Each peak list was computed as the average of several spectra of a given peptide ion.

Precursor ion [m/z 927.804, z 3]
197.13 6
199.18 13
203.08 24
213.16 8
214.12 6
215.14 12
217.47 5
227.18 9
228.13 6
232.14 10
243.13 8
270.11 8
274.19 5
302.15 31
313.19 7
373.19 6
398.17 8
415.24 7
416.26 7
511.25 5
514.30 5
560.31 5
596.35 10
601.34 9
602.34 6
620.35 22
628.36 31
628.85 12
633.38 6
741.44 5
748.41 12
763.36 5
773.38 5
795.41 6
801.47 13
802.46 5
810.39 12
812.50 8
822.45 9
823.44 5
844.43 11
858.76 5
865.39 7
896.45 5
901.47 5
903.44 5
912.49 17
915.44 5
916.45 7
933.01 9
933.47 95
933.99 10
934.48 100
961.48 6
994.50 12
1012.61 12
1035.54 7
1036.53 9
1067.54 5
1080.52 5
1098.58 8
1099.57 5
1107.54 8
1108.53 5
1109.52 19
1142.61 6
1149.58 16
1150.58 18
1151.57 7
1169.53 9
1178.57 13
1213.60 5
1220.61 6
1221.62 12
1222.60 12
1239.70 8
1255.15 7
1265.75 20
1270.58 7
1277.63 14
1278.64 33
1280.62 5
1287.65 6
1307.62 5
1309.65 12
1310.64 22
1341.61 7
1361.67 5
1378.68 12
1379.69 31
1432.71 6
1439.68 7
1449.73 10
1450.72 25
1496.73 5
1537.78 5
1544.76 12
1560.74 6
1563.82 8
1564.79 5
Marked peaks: y2 = 232.14, int(QLA) = 313.19, y4 = 416.26, y6 = 601.34, y6 M+1 = 602.34, y7 = 748.41, y16-H2O²⁺ = 822.45, y17-NH3²⁺ = 896.45, y8 = 934.48, y9 = 1035.54, y9 M+1 = 1036.53, y10 = 1149.58, y10 M+1 = 1150.58, y10 M+2 = 1151.57, y11 = 1220.61, y12 = 1277.63, y13-NH3 = 1361.67, y13 = 1378.68, y14-NH3 = 1432.71, y14 = 1449.73, b17-NH3 = 1544.76
Candidate: GTTVVSGTAQAM(ox)VIATGANTWFGQLAGR
Estimated probability: 90%
Elemental formula: C120H193N35O39S
Calculated monoisotopic mass: 2780.3916 Da
Explained intensity: 25%
Protein match: Magnesium-transporting ATPase, P-type 1 (mgtA, P0ABB8)
Taxon: Escherichia coli

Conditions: The sample material stems from Escherichia coli. The method of fragmentation was HCD.